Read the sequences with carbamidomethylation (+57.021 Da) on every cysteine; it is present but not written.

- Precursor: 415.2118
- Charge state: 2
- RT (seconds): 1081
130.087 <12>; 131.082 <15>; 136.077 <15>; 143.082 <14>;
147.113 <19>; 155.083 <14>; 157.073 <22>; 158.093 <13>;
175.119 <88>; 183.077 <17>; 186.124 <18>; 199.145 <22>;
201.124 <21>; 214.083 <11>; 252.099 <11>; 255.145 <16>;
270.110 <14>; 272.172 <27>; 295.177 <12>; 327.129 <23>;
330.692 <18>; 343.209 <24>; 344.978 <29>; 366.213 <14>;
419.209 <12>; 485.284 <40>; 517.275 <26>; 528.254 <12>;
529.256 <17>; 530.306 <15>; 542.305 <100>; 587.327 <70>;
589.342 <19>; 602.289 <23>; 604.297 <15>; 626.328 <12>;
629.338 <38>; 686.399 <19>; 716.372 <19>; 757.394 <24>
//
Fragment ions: 175.119 -> y1; 272.172 -> y2; 343.209 -> y3; 485.284 -> y5; 542.305 -> y6; 629.338 -> y7; 158.093 -> y1-NH3; 255.145 -> y2-NH3; 183.077 -> b2-H2O; 270.110 -> b3-H2O; 327.129 -> b4-H2O; 143.082 -> internal AA
Candidate sequences: {"AESGAAAPR": "99%"}
Molecular formula: C33H56N12O13; Monoisotopic mass: 828.4090 Da; Intensity explained: 43%; Cleavages seen: 6 of 8; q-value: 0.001; Species: Chlamydomonas reinhardtii; Precursor neutral mass: 828.409 Da

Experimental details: The sample comes from Chlamydomonas reinhardtii. The digesting enzyme was trypsin. The instrument used was Orbitrap Exploris 480.